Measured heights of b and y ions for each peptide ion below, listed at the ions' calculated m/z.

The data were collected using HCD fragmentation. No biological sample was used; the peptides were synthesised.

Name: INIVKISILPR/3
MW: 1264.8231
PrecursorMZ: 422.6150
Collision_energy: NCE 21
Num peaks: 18
193.13 2 y3²⁺
228.13 26 b2
272.17 14 y2
293.19 1 y5²⁺
341.22 3 b3
385.26 14 y3
413.78 14 y7²⁺
440.29 2 b4
463.31 24 y8²⁺
498.34 7 y4
519.86 61 y9²⁺
576.88 100 y10²⁺
585.37 15 y5
698.46 12 y6
768.50 1 b7
826.55 5 y7
881.58 1 b8
925.62 2 y8

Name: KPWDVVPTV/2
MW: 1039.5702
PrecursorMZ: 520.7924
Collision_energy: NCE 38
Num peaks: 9
118.09 20 y1
219.13 32 y2
226.15 16 b2
316.19 54 y3
412.23 12 b3
527.26 19 b4
626.33 68 b5
725.40 100 b6
923.50 3 b8

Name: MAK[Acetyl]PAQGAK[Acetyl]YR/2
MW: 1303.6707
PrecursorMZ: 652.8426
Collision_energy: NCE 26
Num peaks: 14
175.12 1 y1
203.08 2 b2
338.18 1 y2
373.19 51 b3
466.75 15 y8²⁺
508.29 2 y3
551.80 26 y9²⁺
579.32 1 y4
636.35 9 y5
669.34 1 b6
764.40 5 y6
835.44 4 y7
932.49 100 y8
1102.60 2 y9

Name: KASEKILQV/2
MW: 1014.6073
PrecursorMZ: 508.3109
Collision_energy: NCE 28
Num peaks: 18
118.09 11 y1
200.14 25 b2
246.14 53 y2
287.17 6 b3
329.20 3 b6²⁺
359.23 18 y3
385.74 15 b7²⁺
416.21 21 b4
449.77 62 b8²⁺
472.31 6 y4
544.31 24 b5
600.41 11 y5
657.39 44 b6
729.45 11 y6
770.48 87 b7
816.48 93 y7
887.52 100 y8
898.54 15 b8

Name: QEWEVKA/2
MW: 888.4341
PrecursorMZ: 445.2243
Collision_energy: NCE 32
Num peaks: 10
218.15 100 y2
258.11 14 b2
316.67 5 y5²⁺
317.22 55 y3
400.70 19 b6²⁺
444.19 5 b3
446.26 33 y4
573.23 6 b4
632.34 33 y5
761.38 4 y6